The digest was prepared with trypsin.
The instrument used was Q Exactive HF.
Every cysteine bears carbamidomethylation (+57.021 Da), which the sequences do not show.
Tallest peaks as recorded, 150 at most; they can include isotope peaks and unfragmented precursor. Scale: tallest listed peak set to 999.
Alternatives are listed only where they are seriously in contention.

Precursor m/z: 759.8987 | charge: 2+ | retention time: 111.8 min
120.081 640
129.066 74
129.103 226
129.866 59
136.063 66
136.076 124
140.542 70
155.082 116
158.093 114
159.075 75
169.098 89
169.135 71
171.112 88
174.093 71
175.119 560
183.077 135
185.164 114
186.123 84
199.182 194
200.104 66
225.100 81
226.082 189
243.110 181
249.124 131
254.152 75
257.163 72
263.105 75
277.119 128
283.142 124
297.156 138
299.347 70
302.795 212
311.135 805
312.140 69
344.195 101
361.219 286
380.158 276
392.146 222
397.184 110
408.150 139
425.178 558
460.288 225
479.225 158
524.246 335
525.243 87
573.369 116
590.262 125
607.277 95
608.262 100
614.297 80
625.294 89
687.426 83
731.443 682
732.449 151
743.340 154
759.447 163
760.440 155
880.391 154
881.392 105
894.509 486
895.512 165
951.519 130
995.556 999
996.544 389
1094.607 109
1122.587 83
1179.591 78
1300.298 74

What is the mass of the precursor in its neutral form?
1517.783 Da = 2 × (m/z − 1.00728).

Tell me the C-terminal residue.
Arginine [R].

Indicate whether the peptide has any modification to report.
Yes, modified as follows: cyclisation to pyroglutamate on the N-terminus.

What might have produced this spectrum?
[Gln->pyro-Glu]-QAQNVTYGTIVSVR
Match confidence: secure

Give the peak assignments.
995.56 [y9] | 311.14 [b3] | 731.44 [y7] | 175.12 [y1] | 425.18 [b4] | 894.51 [y8] | 524.25 [b5] | 361.22 [y3] | 460.29 [y4] | 243.11 [int(QN)] | 895.51 [y8 iso1] | 732.45 [y7 iso1] | 408.15 [b4-NH3] | 183.08 [b2] | 283.14 [a3] | 136.08 [imm(Y)] | 573.37 [y5] | 155.08 [a2] | 158.09 [y1-NH3] | 397.18 [a4] | 344.20 [y3-NH3] | 608.26 [b6-NH3] | 607.28 [b6-H2O] | 625.29 [b6] | 159.08 [int(GT)] | 257.16 [y2-NH3] | 312.14 [b3 iso1] | 200.10 [int(AQ)]
Apparently also in the isolation window: FEDFVHEFYER, 2+, precursor 759.34. Ions: 277.12 [b2] | 392.15 [b3] | 614.30 [y4] | 743.34 [y5] | 880.39 [y6]